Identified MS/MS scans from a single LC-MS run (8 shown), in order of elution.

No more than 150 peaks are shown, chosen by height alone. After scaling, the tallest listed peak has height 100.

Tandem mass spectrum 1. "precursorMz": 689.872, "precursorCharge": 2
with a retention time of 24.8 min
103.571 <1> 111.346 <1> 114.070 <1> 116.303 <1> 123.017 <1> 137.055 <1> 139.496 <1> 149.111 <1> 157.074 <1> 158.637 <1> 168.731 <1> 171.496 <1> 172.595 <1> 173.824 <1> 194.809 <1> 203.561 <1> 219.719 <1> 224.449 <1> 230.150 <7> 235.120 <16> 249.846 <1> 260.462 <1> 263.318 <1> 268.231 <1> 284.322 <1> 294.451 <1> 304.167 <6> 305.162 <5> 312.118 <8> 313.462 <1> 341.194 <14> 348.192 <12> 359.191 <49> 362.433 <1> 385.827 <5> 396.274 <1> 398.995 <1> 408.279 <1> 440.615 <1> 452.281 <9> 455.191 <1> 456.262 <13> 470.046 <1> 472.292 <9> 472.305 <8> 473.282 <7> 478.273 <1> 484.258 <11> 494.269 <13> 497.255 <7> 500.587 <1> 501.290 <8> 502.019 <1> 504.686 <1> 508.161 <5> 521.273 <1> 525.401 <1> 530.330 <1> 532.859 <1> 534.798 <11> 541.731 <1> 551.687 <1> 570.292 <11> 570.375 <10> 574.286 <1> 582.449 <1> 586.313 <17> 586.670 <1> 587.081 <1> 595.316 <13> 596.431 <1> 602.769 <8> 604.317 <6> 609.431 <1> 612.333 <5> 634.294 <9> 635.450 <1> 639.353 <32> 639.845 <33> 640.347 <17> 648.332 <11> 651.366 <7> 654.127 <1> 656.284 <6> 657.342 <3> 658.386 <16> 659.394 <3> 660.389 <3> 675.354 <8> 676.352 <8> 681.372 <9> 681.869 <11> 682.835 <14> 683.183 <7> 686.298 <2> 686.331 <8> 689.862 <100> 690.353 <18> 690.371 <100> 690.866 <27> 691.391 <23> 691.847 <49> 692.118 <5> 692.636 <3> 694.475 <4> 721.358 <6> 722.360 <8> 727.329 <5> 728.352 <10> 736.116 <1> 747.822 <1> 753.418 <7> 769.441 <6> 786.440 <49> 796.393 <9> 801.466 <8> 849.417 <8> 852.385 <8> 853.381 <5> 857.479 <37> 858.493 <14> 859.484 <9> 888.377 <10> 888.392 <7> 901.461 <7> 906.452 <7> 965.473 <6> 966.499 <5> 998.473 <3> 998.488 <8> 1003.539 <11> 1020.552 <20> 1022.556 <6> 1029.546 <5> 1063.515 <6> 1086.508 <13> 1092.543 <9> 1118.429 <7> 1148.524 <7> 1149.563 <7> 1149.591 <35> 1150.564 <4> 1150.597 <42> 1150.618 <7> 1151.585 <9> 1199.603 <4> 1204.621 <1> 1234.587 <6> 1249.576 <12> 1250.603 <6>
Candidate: TKEYAQQIELR
Match probability: 99%
PTMs: none; Matched intensity: 24%; Residues whose order the peaks leave open: I8-L10
Peaks accounted for:
y4	530.330
y5 +Q	658.386
y6 +Q	786.440
y7 +A	857.479
y8 +Y	1020.552
y9 +E	1149.591
y10^2 +K	639.353
b2 +TK	230.150
b3 +E	359.191
b6 +YAQ	721.358
b7 +Q	849.417
b10 +IEL	1204.621
y8-17	1003.539
y5 M+1	659.394
y9 M+1	1150.597

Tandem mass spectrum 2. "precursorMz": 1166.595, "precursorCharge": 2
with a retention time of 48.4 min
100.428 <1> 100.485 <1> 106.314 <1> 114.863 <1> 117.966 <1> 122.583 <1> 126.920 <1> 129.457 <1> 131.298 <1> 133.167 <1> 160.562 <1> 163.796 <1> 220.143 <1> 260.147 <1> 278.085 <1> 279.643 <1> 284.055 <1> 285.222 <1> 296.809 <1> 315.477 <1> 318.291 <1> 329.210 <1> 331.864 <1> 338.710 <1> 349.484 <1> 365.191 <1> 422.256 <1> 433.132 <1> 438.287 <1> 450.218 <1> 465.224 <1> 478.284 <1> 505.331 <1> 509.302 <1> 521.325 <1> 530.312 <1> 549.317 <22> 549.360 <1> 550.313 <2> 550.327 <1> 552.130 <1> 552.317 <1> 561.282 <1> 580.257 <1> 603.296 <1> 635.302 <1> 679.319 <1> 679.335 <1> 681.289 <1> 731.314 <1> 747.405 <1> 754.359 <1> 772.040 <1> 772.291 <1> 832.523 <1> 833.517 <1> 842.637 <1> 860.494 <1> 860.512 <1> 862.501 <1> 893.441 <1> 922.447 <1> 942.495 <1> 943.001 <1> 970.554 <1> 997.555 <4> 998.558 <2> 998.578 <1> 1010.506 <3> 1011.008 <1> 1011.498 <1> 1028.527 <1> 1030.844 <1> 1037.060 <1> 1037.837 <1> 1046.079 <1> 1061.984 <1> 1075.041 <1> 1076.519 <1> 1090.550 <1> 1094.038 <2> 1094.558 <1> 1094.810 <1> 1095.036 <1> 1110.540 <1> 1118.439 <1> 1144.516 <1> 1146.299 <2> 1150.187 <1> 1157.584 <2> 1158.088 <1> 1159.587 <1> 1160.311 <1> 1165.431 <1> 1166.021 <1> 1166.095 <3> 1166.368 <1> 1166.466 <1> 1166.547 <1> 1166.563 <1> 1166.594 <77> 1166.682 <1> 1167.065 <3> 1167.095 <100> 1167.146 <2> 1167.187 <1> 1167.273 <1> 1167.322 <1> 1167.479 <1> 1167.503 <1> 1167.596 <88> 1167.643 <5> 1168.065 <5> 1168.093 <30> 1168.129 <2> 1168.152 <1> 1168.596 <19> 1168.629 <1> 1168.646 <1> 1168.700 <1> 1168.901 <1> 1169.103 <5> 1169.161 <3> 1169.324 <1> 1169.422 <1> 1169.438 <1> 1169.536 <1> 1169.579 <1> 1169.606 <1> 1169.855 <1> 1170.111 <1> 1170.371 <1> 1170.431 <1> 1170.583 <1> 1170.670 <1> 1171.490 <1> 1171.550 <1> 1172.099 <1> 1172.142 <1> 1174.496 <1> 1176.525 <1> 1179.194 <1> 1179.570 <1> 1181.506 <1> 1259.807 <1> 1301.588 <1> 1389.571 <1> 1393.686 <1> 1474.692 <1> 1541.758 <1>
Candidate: LAQHVPTLHPTSEELVMGNMK
Match probability: 90%
PTMs: none; Matched intensity: 48%; Residues whose order the peaks leave open: L1-Q3, H4-V5, P6-T7, P10-L15, G18-K21
Peaks accounted for:
y5	580.257
y6 +V	679.319
y18^2	1010.506
b5	549.317
b7 +PT	747.405
b8 +L	860.494
b9 +H	997.555
b17^2	942.495
precursor-18^2	1157.584
precursor^2	1166.594
int QHV	365.191
b17^2 M+1	943.001
b9 M+1	998.558
y18^2 M+1	1011.008
precursor-18^2 M+1	1158.088
precursor^2 M+1	1167.095

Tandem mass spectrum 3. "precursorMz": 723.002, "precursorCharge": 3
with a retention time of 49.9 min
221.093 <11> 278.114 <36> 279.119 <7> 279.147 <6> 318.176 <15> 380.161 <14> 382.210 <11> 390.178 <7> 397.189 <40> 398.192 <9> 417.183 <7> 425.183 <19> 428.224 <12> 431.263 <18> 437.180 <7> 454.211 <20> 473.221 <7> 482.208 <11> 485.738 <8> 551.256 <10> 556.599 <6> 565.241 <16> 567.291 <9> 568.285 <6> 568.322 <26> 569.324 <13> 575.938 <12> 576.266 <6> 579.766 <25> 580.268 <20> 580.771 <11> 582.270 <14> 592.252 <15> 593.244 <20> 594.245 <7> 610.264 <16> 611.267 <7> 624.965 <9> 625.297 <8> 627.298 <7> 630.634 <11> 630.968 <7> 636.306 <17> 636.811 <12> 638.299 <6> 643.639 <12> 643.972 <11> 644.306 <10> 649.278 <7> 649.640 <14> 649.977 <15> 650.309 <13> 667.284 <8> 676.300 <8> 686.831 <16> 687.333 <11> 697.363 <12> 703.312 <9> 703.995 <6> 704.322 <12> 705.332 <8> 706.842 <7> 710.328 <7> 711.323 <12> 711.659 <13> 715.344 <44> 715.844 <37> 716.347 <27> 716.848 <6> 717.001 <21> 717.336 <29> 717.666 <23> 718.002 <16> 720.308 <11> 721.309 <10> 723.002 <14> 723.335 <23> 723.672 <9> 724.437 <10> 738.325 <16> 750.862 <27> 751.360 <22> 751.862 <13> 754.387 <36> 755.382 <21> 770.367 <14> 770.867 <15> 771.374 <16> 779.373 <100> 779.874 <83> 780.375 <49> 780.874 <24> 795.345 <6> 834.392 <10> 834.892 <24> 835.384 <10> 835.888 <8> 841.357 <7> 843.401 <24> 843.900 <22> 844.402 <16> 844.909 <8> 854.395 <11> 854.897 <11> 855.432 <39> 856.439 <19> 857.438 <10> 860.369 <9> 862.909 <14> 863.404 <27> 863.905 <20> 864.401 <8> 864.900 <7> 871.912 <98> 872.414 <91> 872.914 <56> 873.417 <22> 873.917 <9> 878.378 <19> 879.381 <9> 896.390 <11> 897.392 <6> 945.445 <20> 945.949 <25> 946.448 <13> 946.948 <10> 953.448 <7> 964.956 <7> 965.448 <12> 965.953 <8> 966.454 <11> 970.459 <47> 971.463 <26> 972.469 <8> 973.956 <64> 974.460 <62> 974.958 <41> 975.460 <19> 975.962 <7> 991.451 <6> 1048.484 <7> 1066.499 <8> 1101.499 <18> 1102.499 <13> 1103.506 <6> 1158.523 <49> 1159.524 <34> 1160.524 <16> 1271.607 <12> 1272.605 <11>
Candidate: GYGFGQGAGTLGMDTGEHLGNK
Match probability: 99%
PTMs: none; Matched intensity: 87%; Residues whose order the peaks leave open: G20-K22
Peaks accounted for:
y3 +GNK	318.176
y4 +L	431.263
y5 +H	568.322
y6 +E	697.363
y7 +G	754.387
y8 +T	855.432
y8^2	428.224
y9 +D	970.459
y9^2	485.738
y10 +M	1101.499
y10^2	551.256
y11 +G	1158.523
y11^2	579.766
y12 +L	1271.607
y12^2	636.306
y13^2 +T	686.831
y14^2 +G	715.344
y15^2 +A	750.862
y16^2 +G	779.373
y17^2 +Q	843.401
y18^2 +G	871.912
y19^2 +F	945.445
y19^3	630.634
y20^2 +G	973.956
y20^3	649.640
y21^3 +Y	703.995
b2 +GY	221.093
b3 +G	278.114
b4 +F	425.183
b5 +G	482.208
b6 +Q	610.264
b7 +G	667.284
b8 +A	738.325
b9 +G	795.345
b10 +T	896.390
b12 +LG	1066.499
y12-18^2	627.298
y16-18^2	770.367
y17-18^2	834.392
y17-17^2	834.892
y18-18^2	862.909
y18-17^2	863.404
y20-18^2	964.956
y20-17^2	965.448
b6-18	592.252
b7-18	649.278
b8-18	720.308
b10-18	878.378
b12-18	1048.484
b18-17^2	860.369
a4	397.189
a5	454.211
a6	582.270
a8	710.328
precursor-18^3	717.001
precursor^3	723.002
int GFGQ	390.178
int LGMD	417.183
b3 M+1	279.119
a4 M+1	398.192
y5 M+1	569.324
y11^2 M+1	580.268
y11^2 M+2	580.771
b6 M+1	611.267
y19^3 M+1	630.968
y12^2 M+1	636.811
y20^3 M+1	649.977
y20^3 M+2	650.309
y13^2 M+1	687.333
y14^2 M+1	715.844
y14^2 M+2	716.347
y14^2 M+3	716.848
precursor-18^3 M+1	717.336
precursor-18^3 M+2	717.666
precursor-18^3 M+3	718.002
b8-18 M+1	721.309
precursor^3 M+1	723.335
precursor^3 M+2	723.672
y15^2 M+1	751.360
y15^2 M+2	751.862
y16-18^2 M+1	770.867
y16-18^2 M+2	771.374
y16^2 M+1	779.874
y16^2 M+2	780.375
y16^2 M+3	780.874
y17^2 M+1	843.900
y17^2 M+2	844.402
y17^2 M+3	844.909
y8 M+1	856.439
y8 M+2	857.438
y18-17^2 M+1	863.905
y18-17^2 M+2	864.401
y18-17^2 M+3	864.900
y18^2 M+1	872.414
y18^2 M+2	872.914
y18^2 M+3	873.417
b10-18 M+1	879.381
b10 M+1	897.392
y19^2 M+1	945.949
y19^2 M+2	946.448
y19^2 M+3	946.948
y20-17^2 M+1	965.953
y20-17^2 M+2	966.454
y9 M+1	971.463
y9 M+2	972.469
y20^2 M+1	974.460
y20^2 M+2	974.958
y20^2 M+3	975.460
y10 M+1	1102.499
y10 M+2	1103.506
y11 M+1	1159.524
y11 M+2	1160.524
y12 M+1	1272.605

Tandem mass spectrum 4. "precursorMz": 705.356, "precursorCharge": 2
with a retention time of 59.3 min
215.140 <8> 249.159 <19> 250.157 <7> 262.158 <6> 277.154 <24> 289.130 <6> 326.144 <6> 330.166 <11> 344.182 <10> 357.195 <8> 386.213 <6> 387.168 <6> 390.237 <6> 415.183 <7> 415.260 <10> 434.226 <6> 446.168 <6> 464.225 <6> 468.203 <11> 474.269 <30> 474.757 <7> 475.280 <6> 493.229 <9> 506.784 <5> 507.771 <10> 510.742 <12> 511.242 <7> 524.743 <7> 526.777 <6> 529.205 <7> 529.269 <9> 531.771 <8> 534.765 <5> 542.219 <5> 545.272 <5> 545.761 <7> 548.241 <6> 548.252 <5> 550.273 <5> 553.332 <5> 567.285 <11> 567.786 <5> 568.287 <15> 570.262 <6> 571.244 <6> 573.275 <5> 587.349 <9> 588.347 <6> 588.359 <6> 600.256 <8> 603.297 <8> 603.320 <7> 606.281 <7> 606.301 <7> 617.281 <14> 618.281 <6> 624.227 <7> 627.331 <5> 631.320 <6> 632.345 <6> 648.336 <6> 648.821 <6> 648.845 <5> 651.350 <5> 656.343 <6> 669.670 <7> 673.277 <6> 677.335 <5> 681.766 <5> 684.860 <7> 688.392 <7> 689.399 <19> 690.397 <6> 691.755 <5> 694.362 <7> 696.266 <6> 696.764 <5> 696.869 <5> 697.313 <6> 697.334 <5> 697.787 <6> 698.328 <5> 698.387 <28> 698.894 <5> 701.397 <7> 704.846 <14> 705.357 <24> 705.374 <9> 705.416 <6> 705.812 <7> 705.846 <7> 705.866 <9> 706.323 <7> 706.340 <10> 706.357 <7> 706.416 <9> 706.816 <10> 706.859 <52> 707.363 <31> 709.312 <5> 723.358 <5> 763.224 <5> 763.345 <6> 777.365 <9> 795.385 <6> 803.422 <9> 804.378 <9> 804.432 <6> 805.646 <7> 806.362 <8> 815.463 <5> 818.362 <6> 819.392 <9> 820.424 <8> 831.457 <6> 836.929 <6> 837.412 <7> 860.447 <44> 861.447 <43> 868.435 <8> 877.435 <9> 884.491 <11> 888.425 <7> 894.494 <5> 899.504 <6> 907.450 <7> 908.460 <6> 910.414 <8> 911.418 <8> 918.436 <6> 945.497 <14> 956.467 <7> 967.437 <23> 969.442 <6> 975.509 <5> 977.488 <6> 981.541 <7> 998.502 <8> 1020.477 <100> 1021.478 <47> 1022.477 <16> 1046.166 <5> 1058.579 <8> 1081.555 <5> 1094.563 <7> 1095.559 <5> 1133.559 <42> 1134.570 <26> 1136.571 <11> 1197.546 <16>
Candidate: YLIC[Carbamidomethyl]GDTLGELR
Match probability: 99%
PTMs: carbamidomethylation on C4; Matched intensity: 34%; Residues whose order the peaks leave open: Y1-L2, G9-R12
Peaks accounted for:
y4	474.269
y5 +L	587.349
y6 +T	688.392
y7 +D	803.422
y8 +G	860.447
y9 +C[Carbamidomethyl]	1020.477
y9^2	510.742
y10 +I	1133.559
y10^2	567.285
b2 +YL	277.154
b3 +I	390.237
b4 +C[Carbamidomethyl]	550.273
b8-18	918.436
a2	249.159
precursor^2	705.357
int DTL	330.166
int IC[Carbamidomethyl]GD	446.168
y9^2 M+1	511.242
y10^2 M+1	567.786
y5 M+1	588.347
y7 M+1	804.432
y8 M+1	861.447
y9 M+1	1021.478
y9 M+2	1022.477
y10 M+1	1134.570

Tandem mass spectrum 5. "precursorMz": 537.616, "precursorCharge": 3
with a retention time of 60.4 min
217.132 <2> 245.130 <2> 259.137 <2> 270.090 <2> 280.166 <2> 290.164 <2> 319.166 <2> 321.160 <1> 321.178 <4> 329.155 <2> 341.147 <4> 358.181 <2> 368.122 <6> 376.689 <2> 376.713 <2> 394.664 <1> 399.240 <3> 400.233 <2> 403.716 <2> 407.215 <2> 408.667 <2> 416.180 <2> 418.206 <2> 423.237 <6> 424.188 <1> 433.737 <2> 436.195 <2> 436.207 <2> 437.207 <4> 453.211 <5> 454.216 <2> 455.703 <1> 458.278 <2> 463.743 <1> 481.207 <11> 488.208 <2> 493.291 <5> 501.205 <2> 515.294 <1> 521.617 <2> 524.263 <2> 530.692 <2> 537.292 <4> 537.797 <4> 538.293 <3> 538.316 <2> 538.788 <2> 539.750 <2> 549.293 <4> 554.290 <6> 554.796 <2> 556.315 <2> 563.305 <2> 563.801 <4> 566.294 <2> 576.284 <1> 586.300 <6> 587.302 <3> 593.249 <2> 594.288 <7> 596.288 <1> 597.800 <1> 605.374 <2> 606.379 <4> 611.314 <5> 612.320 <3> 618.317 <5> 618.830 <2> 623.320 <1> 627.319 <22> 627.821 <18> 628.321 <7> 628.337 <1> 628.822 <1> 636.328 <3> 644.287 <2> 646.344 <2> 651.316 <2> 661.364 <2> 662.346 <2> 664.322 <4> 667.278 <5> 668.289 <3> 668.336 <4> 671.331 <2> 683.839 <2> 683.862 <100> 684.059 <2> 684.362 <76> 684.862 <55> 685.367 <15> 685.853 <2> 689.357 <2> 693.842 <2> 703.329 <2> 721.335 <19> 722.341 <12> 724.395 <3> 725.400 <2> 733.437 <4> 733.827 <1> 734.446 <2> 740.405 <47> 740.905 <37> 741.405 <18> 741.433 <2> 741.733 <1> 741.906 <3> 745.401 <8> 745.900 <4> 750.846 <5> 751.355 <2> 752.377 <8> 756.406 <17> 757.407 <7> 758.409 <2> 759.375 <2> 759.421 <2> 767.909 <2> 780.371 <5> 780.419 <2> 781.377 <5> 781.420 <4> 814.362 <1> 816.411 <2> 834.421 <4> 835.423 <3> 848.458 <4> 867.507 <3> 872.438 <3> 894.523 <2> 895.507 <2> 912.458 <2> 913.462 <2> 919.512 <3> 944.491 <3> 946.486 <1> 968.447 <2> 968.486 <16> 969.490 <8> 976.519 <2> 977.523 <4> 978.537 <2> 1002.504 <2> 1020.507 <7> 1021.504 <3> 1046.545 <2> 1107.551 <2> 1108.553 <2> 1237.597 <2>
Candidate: MLLERPDGLYTFR
Match probability: 99%
PTMs: none; Matched intensity: 44%; Residues whose order the peaks leave open: M1-L2, E4-R5, P6-D7, T11-R13
Peaks accounted for:
y3 +TFR	423.237
y4 +Y	586.300
y6 +GL	756.406
y8 +PD	968.486
y10^2 +ER	627.319
y11^2 +L	683.862
b2 +ML	245.130
b8	912.458
y9-17	1107.551
y10-18^2	618.317
b11-18^2	636.328
y4 M+1	587.302
y10^2 M+1	627.821
y10^2 M+2	628.321
y10^2 M+3	628.822
y11^2 M+1	684.362
y11^2 M+2	684.862
y11^2 M+3	685.367
y6 M+1	757.407
y6 M+2	758.409
b8 M+1	913.462
y8 M+1	969.490
y9-17 M+1	1108.553

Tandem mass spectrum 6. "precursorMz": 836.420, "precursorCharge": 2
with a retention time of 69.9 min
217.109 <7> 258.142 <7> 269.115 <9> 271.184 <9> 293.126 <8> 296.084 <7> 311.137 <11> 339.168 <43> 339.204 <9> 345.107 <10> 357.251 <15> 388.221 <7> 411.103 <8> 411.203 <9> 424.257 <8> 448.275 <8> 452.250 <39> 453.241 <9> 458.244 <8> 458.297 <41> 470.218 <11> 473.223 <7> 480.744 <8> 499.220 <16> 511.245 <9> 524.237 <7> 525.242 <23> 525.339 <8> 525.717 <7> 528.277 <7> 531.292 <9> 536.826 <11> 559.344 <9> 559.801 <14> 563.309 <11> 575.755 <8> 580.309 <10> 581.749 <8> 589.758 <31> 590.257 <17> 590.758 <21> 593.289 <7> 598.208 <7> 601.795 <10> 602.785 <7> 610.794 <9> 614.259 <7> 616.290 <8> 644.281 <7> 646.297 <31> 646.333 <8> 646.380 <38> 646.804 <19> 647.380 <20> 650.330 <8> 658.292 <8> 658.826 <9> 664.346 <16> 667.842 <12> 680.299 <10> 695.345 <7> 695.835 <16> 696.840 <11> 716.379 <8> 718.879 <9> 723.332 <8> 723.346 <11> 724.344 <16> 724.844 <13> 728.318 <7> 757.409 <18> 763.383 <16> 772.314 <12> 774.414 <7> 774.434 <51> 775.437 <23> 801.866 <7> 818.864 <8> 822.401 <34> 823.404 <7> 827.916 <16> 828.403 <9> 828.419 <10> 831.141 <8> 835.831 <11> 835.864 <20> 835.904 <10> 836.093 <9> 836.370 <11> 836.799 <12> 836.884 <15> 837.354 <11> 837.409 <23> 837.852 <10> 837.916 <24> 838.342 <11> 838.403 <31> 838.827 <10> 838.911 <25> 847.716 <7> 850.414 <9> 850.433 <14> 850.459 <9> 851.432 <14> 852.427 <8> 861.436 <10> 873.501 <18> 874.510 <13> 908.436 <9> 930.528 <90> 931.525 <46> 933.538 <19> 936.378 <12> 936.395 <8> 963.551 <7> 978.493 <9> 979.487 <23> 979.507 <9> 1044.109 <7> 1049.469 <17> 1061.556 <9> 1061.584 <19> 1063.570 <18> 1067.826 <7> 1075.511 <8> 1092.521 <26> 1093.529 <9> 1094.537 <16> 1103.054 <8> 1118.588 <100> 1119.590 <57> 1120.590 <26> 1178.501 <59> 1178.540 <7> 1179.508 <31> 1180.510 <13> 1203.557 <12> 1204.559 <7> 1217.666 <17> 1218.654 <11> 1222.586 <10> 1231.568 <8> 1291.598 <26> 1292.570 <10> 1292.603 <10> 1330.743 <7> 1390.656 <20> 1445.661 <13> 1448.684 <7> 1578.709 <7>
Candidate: [Gln->pyro-Glu]-QQVIQNQWTDLTSK
Match probability: 99%
PTMs: cyclisation to pyroglutamate on the N-terminus; Matched intensity: 15%; Residues whose order the peaks leave open: Q1-V3, L11-K14
Peaks accounted for:
y4	448.275
y5 +D	563.309
y6 +T	664.346
y7 +W	850.433
y8 +Q	978.493
y9 +N	1092.521
y10^2 +Q	610.794
b3 +[Gln->pyro-Glu]-QQV	339.168
b4 +I	452.250
b5 +Q	580.309
b7 +NQ	822.401
y6-18	646.333
y8-18^2	480.744
y9-17	1075.511
y10-17	1203.557
y10-18^2	601.795
y11-17^2	658.826
a4	424.257
precursor-17^2	827.916
b7 M+1	823.404
precursor-17^2 M+1	828.419
y7 M+1	851.432
y9 M+1	1093.529
y10-17 M+1	1204.559

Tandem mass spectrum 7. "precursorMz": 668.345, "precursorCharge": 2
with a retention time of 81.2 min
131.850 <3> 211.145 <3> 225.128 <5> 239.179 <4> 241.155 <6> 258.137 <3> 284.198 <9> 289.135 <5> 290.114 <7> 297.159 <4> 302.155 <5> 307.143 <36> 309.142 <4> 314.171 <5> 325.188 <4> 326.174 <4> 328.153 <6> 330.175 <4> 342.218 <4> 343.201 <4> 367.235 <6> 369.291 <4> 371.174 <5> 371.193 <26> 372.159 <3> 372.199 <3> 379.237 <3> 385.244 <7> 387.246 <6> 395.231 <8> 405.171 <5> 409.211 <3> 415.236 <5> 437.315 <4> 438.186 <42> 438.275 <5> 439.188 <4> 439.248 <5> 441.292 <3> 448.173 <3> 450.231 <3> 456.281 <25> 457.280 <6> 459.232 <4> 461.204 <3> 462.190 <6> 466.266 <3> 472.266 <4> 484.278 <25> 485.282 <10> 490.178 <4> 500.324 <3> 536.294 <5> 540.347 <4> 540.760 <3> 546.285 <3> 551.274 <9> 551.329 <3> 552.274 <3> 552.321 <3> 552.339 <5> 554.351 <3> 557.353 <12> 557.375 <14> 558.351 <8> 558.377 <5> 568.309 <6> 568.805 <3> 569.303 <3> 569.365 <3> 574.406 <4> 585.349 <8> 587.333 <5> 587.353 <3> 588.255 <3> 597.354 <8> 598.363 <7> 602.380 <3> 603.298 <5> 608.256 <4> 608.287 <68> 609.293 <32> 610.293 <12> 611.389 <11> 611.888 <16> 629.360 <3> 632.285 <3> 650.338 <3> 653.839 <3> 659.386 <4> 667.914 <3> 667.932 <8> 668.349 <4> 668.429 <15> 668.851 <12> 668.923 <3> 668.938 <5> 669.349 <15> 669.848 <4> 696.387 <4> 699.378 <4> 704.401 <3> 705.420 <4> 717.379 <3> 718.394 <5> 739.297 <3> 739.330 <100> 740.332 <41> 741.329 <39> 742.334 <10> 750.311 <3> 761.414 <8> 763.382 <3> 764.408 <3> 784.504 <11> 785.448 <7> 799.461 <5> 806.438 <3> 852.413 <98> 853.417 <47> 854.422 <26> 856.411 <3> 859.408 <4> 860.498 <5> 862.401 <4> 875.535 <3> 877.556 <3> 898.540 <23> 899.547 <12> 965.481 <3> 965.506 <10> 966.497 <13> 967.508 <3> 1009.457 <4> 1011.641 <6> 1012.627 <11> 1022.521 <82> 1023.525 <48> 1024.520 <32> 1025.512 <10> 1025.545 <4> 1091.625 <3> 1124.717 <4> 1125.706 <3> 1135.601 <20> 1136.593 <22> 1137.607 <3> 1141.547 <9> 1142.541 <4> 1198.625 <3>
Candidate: AEIGLLMGLMC[Carbamidomethyl]K
Match probability: 99%
PTMs: carbamidomethylation on C11; Matched intensity: 61%; Residues whose order the peaks leave open: A1-E2, C11-K12
Peaks accounted for:
y2 +C[Carbamidomethyl]K	307.143
y3 +M	438.186
y4 +L	551.274
y5 +G	608.287
y6 +M	739.330
y7 +L	852.413
y8 +L	965.506
y9 +G	1022.521
y10 +I	1135.601
y10^2	568.309
b3 +AEI	314.171
b4 +G	371.193
b5 +L	484.278
b6 +L	597.354
y2-18	289.135
y2-17	290.114
b5-18	466.266
a4	343.201
a5	456.281
a6	569.365
precursor^2	668.349
int IGL	284.198
int LMG	302.155
int GLLM	415.236
b4 M+1	372.199
y3 M+1	439.188
a5 M+1	457.280
b5 M+1	485.282
y4 M+1	552.274
y10^2 M+1	568.805
y10^2 M+2	569.303
y5 M+1	609.293
y5 M+2	610.293
y6 M+1	740.332
y6 M+2	741.329
y6 M+3	742.334
y7 M+1	853.417
y7 M+2	854.422
y9 M+1	1023.525
y9 M+2	1024.520

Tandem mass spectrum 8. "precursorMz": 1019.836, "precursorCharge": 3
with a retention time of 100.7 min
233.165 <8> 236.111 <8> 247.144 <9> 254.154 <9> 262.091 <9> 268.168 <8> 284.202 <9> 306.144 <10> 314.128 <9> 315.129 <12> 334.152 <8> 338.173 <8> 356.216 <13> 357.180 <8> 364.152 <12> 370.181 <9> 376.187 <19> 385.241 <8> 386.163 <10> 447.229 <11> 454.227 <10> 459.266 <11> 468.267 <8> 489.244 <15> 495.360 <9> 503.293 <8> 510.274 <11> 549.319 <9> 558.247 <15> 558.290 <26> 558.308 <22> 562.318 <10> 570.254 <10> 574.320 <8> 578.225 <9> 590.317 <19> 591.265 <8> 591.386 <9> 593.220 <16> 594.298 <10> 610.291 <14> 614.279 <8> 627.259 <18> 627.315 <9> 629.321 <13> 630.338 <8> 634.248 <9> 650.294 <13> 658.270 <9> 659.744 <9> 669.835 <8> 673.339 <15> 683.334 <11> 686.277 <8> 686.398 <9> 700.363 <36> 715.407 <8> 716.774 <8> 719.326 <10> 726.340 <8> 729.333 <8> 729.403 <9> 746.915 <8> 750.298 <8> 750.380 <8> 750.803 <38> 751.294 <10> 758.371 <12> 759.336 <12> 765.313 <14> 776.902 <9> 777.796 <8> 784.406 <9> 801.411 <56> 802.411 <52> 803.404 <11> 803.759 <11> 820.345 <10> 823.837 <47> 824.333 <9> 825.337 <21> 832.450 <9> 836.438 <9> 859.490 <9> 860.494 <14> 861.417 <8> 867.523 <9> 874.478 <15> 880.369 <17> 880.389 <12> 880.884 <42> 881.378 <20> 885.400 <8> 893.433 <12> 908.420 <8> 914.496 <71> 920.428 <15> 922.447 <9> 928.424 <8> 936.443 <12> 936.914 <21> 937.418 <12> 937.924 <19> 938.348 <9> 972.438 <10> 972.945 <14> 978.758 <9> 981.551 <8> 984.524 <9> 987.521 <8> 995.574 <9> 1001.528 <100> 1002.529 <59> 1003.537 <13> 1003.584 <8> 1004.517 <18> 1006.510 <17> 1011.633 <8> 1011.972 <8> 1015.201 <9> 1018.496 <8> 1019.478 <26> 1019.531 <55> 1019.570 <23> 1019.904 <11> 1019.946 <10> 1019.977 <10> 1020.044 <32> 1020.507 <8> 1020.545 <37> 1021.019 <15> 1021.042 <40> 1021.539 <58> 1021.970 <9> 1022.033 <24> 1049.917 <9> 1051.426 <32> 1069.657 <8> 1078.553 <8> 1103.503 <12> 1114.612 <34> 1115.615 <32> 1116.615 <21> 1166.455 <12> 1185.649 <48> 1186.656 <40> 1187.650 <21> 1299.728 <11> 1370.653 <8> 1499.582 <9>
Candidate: TFDNDSSGNIDFGEFLIAISITAQQEPK
Match probability: 90%
PTMs: none; Matched intensity: 30%; Residues whose order the peaks leave open: T1-D3, N4-D5, S6-N9, F12-E14, F15-I17, Q24-K28
Peaks accounted for:
y5	629.321
y6 +A	700.363
y7 +T	801.411
y8 +I	914.496
y9 +S	1001.528
y10 +I	1114.612
y11 +A	1185.649
b3 +TFD	364.152
b5 +ND	593.220
b9	938.348
b10 +I	1051.426
b11 +D	1166.455
b14 +FGE	1499.582
y6-17	683.334
int IDF	376.187
y7 M+1	802.411
y9 M+1	1002.529
y9 M+2	1003.537
y10 M+1	1115.615
y10 M+2	1116.615
y11 M+1	1186.656
y11 M+2	1187.650

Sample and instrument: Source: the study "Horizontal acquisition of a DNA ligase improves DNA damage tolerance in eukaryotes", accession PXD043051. Sample: Adineta vaga. The sample: material: whole animal soluble protein extract. The proteins were cleaved with trypsin. Acquisition was done on timsTOF Pro.